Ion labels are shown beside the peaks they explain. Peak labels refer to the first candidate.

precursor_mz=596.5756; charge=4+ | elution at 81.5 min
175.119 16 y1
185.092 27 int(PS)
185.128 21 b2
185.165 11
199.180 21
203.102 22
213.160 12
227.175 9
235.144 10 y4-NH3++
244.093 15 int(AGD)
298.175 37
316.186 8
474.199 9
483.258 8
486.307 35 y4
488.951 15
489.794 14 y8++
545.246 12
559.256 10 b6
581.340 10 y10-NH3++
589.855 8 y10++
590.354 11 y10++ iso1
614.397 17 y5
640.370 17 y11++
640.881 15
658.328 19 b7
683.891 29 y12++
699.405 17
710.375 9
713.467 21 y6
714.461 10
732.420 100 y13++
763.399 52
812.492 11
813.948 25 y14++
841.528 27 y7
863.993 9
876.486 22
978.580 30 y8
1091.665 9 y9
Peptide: LAAGDMVVYPSTSLHQVKPITR
Assignment confidence: 0.99
Not ruled out: none in contention
Mods: none
Formula: C106H175N29O31S
Monoisotopic mass: 2382.2730 Da
Backbone bonds with an ion: 15 of 21
Protein's organism: Cupriavidus metallidurans
Neutral mass: 2382.273 Da

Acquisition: Species of origin: Cupriavidus metallidurans CH34. Proteins were cut into peptides with trypsin. These are HCD spectra acquired on Orbitrap Exploris 480.